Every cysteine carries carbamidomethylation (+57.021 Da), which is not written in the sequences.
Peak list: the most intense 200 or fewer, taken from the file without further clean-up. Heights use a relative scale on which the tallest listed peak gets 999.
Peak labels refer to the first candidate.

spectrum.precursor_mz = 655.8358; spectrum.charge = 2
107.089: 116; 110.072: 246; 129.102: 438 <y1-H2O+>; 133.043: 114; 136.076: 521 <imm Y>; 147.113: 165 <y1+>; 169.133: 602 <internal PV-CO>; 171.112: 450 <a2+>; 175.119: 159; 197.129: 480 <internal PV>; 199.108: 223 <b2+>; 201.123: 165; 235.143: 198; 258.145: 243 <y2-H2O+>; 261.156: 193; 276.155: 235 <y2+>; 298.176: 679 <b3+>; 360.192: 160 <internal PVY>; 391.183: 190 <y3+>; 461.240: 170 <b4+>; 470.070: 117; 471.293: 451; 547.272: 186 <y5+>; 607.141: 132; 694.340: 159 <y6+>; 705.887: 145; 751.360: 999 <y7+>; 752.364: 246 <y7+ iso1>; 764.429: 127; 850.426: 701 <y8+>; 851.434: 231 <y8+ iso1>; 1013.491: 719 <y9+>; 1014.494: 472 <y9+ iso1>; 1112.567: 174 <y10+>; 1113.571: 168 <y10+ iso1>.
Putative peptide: TPVYVGFGVDEK
Probability correct: 99%
Mods: none; Elemental formula: C61H91N13O19; Theoretical neutral mass: 1309.6554 Da; Error: +1.2 ppm; Intensity explained: 80%; Cleavages seen: 9 of 11; Precursor neutral mass: 1309.657 Da; Residues the ladder does not order: T1-P2, G8-V9

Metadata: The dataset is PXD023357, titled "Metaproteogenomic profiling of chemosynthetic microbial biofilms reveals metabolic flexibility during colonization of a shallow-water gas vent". Conditions of this sample: organism: microbial mat metagenome (Epsilon- and Gammaproteobacteria); material: filamentous microbial biofilm; setting: shallow-water marine gas vent, about 3 m depth; extract: total protein, Laemmli buffer and urea, in-gel trypsin digest; method: label-free nanoLC-MS/MS, C18, Q Exactive HF, data-dependent acquisition. Protein cleavage by trypsin.